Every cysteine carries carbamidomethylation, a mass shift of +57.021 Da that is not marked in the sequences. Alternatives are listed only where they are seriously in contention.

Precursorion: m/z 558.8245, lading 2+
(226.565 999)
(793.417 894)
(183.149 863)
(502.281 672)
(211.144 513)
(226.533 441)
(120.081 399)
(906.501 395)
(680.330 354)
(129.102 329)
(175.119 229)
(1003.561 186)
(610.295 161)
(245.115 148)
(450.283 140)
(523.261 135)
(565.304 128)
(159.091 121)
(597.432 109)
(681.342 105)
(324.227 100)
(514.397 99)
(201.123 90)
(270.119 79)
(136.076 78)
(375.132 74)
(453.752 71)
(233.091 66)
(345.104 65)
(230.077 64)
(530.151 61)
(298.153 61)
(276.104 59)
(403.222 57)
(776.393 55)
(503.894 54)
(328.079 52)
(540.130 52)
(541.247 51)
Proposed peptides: {"IPILDDFKR": 0.80, "IPLLDDFKR": 0.20}
Identified fragments, taking the likeliest candidate:
ion	m/z
immonium F	120.081
y1	175.119
a2	183.149
b2	211.144
b3	324.227
y3	450.283
y7++	453.752
y8++	502.281
y4	565.304
y5	680.330
y6-NH3	776.393
y6	793.417
y7	906.501
y8	1003.561

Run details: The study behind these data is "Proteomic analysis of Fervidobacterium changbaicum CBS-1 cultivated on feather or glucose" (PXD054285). Organism(s): Fervidobacterium changbaicum. Sample details: strain: CBS-1; genome: CP026721. Peptides were generated by digestion with trypsin. What were the spectra measured on? Orbitrap Exploris 480.